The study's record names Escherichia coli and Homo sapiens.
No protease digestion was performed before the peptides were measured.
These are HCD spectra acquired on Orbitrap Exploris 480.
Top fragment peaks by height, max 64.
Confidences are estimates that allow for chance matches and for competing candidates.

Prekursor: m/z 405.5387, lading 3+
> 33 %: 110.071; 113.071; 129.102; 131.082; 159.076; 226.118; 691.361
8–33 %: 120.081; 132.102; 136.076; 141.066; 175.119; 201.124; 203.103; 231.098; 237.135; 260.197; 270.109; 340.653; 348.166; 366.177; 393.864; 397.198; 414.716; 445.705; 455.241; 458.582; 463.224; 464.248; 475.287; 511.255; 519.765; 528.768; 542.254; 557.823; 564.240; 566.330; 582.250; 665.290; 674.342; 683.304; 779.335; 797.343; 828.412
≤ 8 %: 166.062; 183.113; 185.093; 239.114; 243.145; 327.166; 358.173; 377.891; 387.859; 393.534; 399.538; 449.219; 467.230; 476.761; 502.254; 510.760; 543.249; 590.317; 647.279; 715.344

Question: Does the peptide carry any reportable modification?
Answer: No.

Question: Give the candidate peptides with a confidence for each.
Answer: GTEVHTDTNKI, probability 99%

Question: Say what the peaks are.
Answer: 132.102 y1, 260.197 y2, 475.287 y4, 590.317 y5, 691.361 y6, 414.716 y7++, 464.248 y8++, 528.768 y9++, 159.076 b2, 542.254 b10++, 455.241 y8-H2O++, 519.765 y9-H2O++, 141.066 b2-H2O, 270.109 b3-H2O, 131.082 a2, 399.538 precursor-H2O+++, 203.103 int. TE-CO, 231.098 int. TE, 237.135 int. VH, 239.114 int. HT, 243.145 int. NK, 348.166 int. EVH-H2O, 366.177 int. EVH, 110.071 immonium H

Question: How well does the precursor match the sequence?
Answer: Theory gives m/z 405.5386; the error is then +0.3 ppm.

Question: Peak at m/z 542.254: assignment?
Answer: It is b10++ at m/z 542.254: the first 10 residues (GTEVHTDTNK), charge 2+.

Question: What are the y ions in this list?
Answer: y1, y2, y4, y5, y6, y7, y8 and y9.